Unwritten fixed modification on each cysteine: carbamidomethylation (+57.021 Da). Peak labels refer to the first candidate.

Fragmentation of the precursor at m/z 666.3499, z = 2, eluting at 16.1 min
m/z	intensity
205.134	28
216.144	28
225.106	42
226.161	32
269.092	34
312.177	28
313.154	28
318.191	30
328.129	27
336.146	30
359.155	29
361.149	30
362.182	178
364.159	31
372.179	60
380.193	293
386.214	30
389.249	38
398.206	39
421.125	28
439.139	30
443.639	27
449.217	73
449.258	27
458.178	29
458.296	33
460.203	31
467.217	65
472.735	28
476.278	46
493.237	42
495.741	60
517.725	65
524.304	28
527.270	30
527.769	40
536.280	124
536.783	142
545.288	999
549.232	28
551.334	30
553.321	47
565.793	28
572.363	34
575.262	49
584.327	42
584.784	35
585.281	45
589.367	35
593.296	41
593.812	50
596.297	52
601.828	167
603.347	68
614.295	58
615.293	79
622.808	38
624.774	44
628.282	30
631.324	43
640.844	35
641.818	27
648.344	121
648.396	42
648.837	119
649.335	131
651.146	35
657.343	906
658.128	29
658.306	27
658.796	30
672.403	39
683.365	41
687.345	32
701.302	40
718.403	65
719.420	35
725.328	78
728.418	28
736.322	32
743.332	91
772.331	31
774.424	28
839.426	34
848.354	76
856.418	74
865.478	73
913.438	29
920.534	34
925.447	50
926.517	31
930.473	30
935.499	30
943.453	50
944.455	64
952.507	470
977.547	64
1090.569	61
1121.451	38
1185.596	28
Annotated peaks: 545.29 [y9++], 657.34 [parent-H2O++], 952.51 [y8], 380.19 [b3], 362.18 [b3-H2O], 601.83 [y10++], 536.78 [y9-NH3++], 536.28 [y9-H2O++], 743.33 [b6], 725.33 [b6-H2O], 856.42 [b7], 449.22 [b4-H2O], 865.48 [y7], 718.40 [y6], 467.22 [b4], 614.30 [b5], 925.45 [b8-H2O], 943.45 [b8], 476.28 [y4], 585.28 [b10-NH3++ M+1], 593.30 [b10++], 389.25 [y3], 584.78 [b10-NH3++], 589.37 [y5], 1185.60 [b10]
Peptide: EIHSFELSNKK
Conf.: almost certain, 99%
Alternative assignments: none close
Chemical formula: C59H94N16O19; Theoretical neutral mass: 1330.6881 Da; Precursor mass error: -2.2 ppm; Matched intensity: 58%; Backbone bonds with an ion: 9 of 10; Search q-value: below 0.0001; Precursor neutral mass: 1330.685 Da; Order not fixed by the main ion series: N9-K10

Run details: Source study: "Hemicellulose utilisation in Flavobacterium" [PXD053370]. The sample was obtained from Flavobacterium sp. F52. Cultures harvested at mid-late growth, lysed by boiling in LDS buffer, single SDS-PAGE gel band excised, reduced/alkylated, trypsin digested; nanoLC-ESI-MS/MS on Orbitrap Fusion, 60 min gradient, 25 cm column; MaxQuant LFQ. Conditions of this sample: strain: DSM2064 (UW101); material: whole cells; medium: minimal A medium with xyloglucan. The proteins had been digested by trypsin. Data were collected on Orbitrap Fusion.